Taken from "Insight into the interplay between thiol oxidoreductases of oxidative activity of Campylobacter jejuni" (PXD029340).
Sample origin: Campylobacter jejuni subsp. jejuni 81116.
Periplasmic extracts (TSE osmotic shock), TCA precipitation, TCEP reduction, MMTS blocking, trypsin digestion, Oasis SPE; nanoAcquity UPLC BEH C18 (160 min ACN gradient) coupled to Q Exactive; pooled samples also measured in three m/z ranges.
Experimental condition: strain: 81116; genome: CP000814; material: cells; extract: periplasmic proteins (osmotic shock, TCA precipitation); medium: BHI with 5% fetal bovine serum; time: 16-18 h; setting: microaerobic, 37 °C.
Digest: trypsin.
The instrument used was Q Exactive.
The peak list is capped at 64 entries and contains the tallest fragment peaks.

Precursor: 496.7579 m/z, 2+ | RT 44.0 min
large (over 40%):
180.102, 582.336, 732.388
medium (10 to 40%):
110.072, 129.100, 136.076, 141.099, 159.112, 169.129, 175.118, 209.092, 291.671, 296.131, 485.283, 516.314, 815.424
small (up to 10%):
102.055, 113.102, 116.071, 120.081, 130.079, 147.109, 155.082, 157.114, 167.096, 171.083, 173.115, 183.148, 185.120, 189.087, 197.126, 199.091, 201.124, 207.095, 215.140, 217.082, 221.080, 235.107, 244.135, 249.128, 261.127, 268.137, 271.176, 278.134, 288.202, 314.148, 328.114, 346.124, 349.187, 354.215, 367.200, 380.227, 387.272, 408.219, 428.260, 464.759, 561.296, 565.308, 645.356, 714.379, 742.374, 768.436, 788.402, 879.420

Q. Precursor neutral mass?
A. A neutral mass of 991.501 Da follows from (m/z − 1.00728) × 2.

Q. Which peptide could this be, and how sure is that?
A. {"LM[Oxidation]SEEVLR": 0.99}

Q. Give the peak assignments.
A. 175.118 [y1], 288.202 [y2], 387.272 [y3], 516.314 [y4], 645.356 [y5], 732.388 [y6], 879.420 [y7], 261.127 [b2], 271.176 [y2-NH3], 714.379 [y6-H2O], 815.424 [y7-CH4SO], 464.759 [precursor-CH4SO²⁺], 328.114 [int SEE-H2O], 346.124 [int SEE], 102.055 [E immonium]